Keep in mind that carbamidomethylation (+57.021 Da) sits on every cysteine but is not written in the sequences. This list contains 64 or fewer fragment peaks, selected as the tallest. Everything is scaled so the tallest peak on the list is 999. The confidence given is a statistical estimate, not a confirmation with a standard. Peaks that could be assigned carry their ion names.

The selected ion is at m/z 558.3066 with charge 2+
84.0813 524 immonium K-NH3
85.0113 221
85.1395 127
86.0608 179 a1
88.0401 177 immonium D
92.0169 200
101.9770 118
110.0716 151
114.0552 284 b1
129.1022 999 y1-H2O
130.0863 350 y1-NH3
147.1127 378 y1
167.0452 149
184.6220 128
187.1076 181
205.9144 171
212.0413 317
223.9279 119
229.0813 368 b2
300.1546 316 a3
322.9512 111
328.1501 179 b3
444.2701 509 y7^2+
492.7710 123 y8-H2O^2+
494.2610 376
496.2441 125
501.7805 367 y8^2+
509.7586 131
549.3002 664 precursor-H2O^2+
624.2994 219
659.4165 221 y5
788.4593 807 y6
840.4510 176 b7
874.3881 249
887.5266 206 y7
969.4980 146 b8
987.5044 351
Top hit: [Acetyl]-ADVEVRKEK (near certain, 99%)
Mods: acetylation on the N-terminus | Theoretical neutral mass: 1114.5982 Da | Share of listed intensity explained: 67% | Bonds covered: 6 of 8 | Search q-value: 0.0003 | Neutral mass: 1114.599 Da

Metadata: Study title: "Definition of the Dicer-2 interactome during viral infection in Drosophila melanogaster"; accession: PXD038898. In terms of species, the sample is from Drosophila melanogaster. Sample details: material: whole adult flies; extract: anti-GFP immunoprecipitate. Protease: trypsin. Data acquired on Q Exactive.